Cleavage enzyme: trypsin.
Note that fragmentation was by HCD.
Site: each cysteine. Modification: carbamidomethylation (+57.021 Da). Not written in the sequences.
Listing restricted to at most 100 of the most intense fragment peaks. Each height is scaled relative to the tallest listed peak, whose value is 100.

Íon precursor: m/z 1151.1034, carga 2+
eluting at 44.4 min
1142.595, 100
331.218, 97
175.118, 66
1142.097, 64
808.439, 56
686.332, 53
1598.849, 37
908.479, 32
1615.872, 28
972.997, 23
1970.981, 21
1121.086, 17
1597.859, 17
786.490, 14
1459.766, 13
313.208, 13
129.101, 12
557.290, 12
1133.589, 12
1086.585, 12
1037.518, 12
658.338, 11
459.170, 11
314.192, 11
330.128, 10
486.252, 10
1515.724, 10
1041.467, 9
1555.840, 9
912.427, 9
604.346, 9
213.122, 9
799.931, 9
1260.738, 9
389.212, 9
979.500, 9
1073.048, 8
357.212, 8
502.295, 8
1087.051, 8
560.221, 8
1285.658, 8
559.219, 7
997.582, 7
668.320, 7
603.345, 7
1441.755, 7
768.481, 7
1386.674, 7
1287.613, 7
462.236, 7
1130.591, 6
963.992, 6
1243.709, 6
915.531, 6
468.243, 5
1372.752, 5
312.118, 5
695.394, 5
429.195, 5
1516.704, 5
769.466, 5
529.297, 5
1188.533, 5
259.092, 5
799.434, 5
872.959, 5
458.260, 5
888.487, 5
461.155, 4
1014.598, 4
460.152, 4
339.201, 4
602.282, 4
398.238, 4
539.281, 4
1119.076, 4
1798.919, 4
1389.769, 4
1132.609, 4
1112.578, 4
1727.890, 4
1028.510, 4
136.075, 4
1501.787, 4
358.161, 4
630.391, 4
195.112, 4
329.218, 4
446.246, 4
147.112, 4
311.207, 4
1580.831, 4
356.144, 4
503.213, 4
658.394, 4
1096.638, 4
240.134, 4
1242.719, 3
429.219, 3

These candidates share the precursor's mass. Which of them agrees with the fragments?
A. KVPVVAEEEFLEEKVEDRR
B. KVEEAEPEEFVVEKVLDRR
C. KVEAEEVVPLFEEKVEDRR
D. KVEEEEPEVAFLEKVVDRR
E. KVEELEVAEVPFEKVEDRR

Selected: B, KVEEAEPEEFVVEKVLDRR. Matched b and y ions: 6 for A, 28 for B, 13 for C, 12 for D and 10 for E.

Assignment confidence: confident, 99%
Peaks accounted for: 175.118 (y1), 259.092 (int(EE)), 312.118 (int(EEA-H2O)), 313.208 (y2-H2O), 314.192 (y2-NH3), 329.218 (a3), 330.128 (int(EEA)), 331.218 (y2), 339.201 (b3-H2O), 356.144 (int(EPE)), 357.212 (b3), 358.161 (int(VEE)), 429.195 (int(VEEA)), 429.219 (y3-NH3), 446.246 (y3), 458.260 (a4), 459.170 (int(EEAE)), 468.243 (b4-H2O), 486.252 (b4), 503.213 (int(PEEF)), 529.297 (a5), 539.281 (b5-H2O), 557.290 (b5), 602.282 (int(PEEFV)), 658.338 (a6), 658.394 (y5), 668.320 (b6-H2O), 686.332 (b6), 695.394 (y11^2+), 768.481 (y6-H2O), 769.466 (y6-NH3), 786.490 (y6), 799.434 (y13-H2O^2+), 799.931 (y13-NH3^2+), 808.439 (y13^2+), 872.959 (y14^2+), 908.479 (y15^2+), 912.427 (b8), 915.531 (y7), 963.992 (y16-H2O^2+), 972.997 (y16^2+), 997.582 (y8-NH3), 1014.598 (y8), 1028.510 (y17-H2O^2+), 1037.518 (y17^2+), 1041.467 (b9), 1087.051 (y18^2+), 1096.638 (y9-NH3), 1142.097 (p-H2O^2+), 1142.595 (p-NH3^2+), 1188.533 (b10), 1242.719 (y10-H2O), 1243.709 (y10-NH3), 1260.738 (y10), 1287.613 (b11), 1372.752 (y11-NH3), 1386.674 (b12), 1389.769 (y11), 1501.787 (y12-NH3), 1515.724 (b13), 1597.859 (y13-H2O), 1598.849 (y13-NH3), 1615.872 (y13), 1727.890 (y14-NH3), 1798.919 (y15-NH3), 1970.981 (b17)